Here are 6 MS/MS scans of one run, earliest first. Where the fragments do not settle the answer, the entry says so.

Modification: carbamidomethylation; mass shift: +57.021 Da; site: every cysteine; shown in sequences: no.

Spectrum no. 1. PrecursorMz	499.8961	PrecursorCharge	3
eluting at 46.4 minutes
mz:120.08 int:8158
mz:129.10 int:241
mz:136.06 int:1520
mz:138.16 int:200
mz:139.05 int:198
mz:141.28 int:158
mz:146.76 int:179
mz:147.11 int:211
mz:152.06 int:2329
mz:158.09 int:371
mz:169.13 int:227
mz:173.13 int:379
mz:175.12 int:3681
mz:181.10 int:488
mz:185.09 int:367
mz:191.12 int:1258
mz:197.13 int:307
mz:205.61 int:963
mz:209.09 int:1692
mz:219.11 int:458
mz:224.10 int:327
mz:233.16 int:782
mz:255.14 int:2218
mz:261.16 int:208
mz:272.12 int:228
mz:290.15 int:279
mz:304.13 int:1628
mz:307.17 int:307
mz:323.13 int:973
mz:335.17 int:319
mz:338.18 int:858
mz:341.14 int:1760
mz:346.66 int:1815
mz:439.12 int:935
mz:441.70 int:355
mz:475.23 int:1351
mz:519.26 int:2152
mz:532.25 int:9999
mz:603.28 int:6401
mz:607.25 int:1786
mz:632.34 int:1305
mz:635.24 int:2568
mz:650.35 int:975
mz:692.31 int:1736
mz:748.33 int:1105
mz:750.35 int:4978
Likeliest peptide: PSSS(+79.97)PVIFAGGQDR
Est. probability: 0.90
Next best: PSS(+79.97)SPVIFAGGQDR, 0.05
Too few site-determining ions to place the modification firmly.
Monoisotopic mass: 1496.6661 Da | Cleavages seen: 10 of 13 | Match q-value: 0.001
Identified fragments for the first candidate: y1+ 175.12, y2+ 290.15, y4+ 475.23, y5+ 532.25, y6+ 603.28, y7+ 750.35, b2+ 185.09, b3+ 272.12, b4+ 439.12, b6+ 635.24, b7+ 748.33, y1-NH3+ 158.09, b4-H3PO4+ 341.14, b7-H3PO4+ 650.35, a6+ 607.25, PV-CO internal 169.13, FA-CO internal 191.12, PV internal 197.13, FA internal 219.11, IF-CO internal 233.16, IF internal 261.16, immonium F 120.08

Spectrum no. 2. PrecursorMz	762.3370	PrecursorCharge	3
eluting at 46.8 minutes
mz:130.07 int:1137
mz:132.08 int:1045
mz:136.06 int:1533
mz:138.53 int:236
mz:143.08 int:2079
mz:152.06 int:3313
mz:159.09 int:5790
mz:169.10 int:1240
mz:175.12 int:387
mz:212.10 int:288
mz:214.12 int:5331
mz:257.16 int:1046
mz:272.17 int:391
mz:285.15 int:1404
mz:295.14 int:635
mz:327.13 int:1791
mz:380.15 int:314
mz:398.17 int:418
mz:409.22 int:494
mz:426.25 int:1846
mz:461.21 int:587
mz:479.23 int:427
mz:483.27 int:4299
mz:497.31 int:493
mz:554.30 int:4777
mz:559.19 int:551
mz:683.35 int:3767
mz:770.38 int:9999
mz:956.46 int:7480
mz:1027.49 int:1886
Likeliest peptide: AAAAPGAS(+79.97)PSPGGDAAWSEAGPGPR
Est. probability: 0.55
Next best: AAAAPGASPS(+79.97)PGGDAAWSEAGPGPR, 0.40
Too few site-determining ions to place the modification firmly.
Identified fragments for the first candidate: y1+ 175.12, y2+ 272.17, y4+ 426.25, y5+ 483.27, y6+ 554.30, y7+ 683.35, y8+ 770.38, y9+ 956.46, y10+ 1027.49, b2+ 143.08, b3+ 214.12, b4+ 285.15, y4-NH3+ 409.22, a4+ 257.16, AP internal 169.10, PGG internal 212.10, PGGD internal 327.13, PGGDA internal 398.17, immonium W 159.09

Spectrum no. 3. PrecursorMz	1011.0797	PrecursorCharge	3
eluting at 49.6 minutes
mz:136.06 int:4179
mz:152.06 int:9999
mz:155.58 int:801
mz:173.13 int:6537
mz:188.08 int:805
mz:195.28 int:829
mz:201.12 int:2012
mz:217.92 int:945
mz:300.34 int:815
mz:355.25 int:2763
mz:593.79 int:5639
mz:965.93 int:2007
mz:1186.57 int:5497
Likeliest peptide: unidentified

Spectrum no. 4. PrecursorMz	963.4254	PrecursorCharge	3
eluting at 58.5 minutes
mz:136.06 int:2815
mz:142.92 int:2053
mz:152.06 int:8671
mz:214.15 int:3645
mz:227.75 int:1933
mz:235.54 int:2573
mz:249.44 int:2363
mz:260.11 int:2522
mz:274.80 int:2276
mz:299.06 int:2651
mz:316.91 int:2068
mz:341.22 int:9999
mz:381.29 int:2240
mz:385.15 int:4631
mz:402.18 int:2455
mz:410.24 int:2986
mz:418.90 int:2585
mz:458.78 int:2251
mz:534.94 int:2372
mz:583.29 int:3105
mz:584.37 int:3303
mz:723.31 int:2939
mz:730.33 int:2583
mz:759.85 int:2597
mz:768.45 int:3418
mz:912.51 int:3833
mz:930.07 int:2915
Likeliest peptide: MQNN(+0.98)SSPSISPNTSFT(+79.97)SDGSPSPLGGIK
Est. probability: 0.20
Next best: MQN(+0.98)NSSPSISPNTSFT(+79.97)SDGSPSPLGGIK, 0.20; MQNNSSPSISPN(+0.98)TSFT(+79.97)SDGSPSPLGGIK, 0.15
Identified fragments for the first candidate: y6+ 584.37, y8+ 768.45, y10+ 912.51, b2+ 260.11

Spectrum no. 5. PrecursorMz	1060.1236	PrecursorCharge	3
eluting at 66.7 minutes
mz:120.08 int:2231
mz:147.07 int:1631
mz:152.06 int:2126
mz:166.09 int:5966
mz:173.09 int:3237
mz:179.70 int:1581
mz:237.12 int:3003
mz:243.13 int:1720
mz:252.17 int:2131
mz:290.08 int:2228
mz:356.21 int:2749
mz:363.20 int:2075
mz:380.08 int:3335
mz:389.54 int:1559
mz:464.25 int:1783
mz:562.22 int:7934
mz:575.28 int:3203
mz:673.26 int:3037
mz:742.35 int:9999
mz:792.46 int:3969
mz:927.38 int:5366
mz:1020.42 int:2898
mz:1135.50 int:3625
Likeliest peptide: IENDQQHQAAELECEEDVIPDS(+79.97)PITAF
Est. probability: 0.60
Identified fragments: y1+ 166.09, y2+ 237.12, y8+ 927.38, b2+ 243.13, b10+ 1135.50, b17++ 1020.42, PDS(+79.97) internal 380.08, immonium F 120.08

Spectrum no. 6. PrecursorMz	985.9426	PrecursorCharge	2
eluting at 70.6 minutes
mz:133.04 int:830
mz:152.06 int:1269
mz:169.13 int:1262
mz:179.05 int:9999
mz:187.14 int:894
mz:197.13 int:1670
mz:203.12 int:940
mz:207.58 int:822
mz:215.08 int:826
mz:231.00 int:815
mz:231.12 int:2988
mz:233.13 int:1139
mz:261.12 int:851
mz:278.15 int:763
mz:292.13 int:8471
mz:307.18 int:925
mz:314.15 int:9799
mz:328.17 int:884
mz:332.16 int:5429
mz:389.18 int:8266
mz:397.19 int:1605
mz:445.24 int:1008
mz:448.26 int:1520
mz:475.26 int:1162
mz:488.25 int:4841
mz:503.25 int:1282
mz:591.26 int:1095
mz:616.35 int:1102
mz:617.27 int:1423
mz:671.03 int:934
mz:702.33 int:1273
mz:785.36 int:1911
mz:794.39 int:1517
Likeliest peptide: VMTIPYQPMPASS(+79.97)PVIC
Est. probability: 0.60
Next best: VMTIPYQPMPAS(+79.97)SPVIC, 0.20; VMTIPY(+79.97)QPMPASSPVIC, 0.05
Too few site-determining ions to place the modification firmly.
Identified fragments for the first candidate: y1+ 179.05, y2+ 292.13, y4+ 488.25, b2+ 231.12, b3+ 332.16, b4+ 445.24, b3-H2O+ 314.15, a2+ 203.12, PV-CO internal 169.13, PV internal 197.13, PY-CO internal 233.13, PY internal 261.12, PYQ internal 389.18, PMPA internal 397.19, PYQPM internal 617.27, immonium C(cam) 133.04

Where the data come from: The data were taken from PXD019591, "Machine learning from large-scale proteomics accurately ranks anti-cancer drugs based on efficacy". The sample analysed here came from Homo sapiens. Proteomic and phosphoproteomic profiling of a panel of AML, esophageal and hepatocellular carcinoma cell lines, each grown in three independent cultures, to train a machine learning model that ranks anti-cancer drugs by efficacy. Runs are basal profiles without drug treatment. Conditions of this sample: material: cancer cell line. Cleavage enzyme: trypsin. Mass spectrometer used: Q Exactive Plus.